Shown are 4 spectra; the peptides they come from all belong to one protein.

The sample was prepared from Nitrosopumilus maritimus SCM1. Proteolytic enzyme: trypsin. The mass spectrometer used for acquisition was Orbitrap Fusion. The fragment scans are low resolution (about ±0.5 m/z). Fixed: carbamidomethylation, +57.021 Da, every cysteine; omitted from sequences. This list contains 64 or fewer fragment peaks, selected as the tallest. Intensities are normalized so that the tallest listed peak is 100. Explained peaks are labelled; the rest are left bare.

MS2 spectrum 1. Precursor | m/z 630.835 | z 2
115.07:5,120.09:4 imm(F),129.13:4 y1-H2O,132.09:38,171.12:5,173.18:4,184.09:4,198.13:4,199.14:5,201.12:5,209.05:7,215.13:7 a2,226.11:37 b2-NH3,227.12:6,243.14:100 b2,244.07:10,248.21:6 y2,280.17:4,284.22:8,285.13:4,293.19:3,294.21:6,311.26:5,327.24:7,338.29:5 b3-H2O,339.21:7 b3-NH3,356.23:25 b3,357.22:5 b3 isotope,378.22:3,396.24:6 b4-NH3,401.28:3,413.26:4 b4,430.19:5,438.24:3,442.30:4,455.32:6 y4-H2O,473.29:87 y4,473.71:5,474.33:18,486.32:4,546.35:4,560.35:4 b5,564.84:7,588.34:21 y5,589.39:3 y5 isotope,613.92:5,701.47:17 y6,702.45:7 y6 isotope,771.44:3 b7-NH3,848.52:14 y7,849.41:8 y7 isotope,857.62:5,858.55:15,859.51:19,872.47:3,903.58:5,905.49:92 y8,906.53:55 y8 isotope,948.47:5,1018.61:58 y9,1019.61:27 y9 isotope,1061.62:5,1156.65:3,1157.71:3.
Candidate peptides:
1. NQIGFIDPQTK | confident

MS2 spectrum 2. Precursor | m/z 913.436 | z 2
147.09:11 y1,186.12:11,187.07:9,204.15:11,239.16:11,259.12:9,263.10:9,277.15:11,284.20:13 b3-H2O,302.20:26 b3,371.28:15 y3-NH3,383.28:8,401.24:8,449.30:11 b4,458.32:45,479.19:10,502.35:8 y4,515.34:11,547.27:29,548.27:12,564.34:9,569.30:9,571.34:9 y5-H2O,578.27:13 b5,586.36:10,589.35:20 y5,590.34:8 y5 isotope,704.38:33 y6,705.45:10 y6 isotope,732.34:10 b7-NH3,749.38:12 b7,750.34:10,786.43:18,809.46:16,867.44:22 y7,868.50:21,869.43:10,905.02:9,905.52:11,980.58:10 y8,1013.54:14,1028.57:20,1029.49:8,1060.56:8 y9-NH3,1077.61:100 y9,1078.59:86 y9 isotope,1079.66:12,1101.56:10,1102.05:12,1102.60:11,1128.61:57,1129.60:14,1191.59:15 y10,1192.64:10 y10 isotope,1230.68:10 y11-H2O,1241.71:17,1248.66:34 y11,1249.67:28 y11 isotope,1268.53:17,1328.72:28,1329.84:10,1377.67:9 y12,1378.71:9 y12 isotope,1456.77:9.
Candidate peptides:
1. VSDFEGNPLYDSNQLK | confident

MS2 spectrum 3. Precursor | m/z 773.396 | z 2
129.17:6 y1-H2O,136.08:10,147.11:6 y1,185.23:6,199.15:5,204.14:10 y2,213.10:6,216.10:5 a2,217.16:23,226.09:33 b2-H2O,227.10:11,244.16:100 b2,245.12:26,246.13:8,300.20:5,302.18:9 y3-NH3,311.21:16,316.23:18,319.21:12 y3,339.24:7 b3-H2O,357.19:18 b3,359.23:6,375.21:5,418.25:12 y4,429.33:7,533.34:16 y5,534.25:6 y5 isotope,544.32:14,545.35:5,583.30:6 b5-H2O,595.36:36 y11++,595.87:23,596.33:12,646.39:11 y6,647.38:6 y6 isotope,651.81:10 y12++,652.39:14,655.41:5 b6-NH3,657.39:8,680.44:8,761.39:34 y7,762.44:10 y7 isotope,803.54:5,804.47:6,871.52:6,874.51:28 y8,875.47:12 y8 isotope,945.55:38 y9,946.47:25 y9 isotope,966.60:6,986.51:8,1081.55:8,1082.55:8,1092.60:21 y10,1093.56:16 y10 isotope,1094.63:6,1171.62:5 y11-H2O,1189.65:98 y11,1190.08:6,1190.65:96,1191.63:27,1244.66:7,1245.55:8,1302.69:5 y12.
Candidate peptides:
1. ENLPFALDIDVDGK | confident

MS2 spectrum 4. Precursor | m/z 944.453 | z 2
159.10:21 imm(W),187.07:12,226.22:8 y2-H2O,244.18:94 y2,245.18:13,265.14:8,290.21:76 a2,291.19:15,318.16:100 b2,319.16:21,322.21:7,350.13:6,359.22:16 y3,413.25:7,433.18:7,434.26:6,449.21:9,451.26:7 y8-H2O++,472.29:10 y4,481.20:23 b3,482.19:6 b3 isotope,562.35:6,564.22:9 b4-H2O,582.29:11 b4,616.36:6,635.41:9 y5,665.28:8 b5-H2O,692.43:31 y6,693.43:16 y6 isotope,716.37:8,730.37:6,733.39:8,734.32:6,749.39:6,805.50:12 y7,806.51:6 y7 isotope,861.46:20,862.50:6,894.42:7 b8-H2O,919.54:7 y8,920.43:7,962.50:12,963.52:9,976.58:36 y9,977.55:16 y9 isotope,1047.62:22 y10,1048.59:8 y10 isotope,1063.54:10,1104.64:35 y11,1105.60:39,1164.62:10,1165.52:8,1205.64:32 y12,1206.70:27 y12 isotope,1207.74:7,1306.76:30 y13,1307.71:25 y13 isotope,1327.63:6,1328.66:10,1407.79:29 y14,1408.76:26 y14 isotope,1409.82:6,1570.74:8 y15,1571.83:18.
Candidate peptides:
1. MWYTTTGAGNIGYIDPK | confident

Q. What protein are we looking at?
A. Copper resistance D domain protein (Nmar_1652, A9A1N3).

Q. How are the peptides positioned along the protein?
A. VSDFEGNPLYDSNQLK (484-499), NQIGFIDPQTK (645-655), ENLPFALDIDVDGK (714-727), MWYTTTGAGNIGYIDPK (728-744).

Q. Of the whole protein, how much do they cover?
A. They account for 58 of the protein's 927 residues (6%).